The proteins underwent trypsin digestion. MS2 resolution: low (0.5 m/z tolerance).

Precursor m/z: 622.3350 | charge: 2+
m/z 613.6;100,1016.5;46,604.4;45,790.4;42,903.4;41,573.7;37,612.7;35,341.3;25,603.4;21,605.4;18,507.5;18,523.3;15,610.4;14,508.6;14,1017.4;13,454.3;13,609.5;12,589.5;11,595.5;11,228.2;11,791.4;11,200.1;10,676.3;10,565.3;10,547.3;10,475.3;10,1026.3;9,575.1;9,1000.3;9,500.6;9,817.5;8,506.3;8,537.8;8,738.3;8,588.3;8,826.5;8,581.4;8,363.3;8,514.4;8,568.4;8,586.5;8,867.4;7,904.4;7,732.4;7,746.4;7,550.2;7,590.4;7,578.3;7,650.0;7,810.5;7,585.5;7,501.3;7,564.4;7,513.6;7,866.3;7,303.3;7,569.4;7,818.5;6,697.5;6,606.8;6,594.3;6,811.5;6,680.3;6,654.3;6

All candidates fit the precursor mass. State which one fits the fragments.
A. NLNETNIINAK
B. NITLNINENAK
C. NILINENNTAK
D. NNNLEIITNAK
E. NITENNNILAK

Which one? C, NILINENNTAK.

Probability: 99%
Explained peaks: 200.1 a2 or y2-H2O; 228.2 b2; 341.3 b3; 454.3 b4; 547.3 y5; 565.3 y10++; 568.4 b5; 613.6 prec-H2O++; 676.3 y6; 680.3 b6-NH3; 697.5 b6; 790.4 y7; 791.4 y7 isotope; 903.4 y8; 904.4 y8 isotope; 1016.5 y9; 1017.4 y9 isotope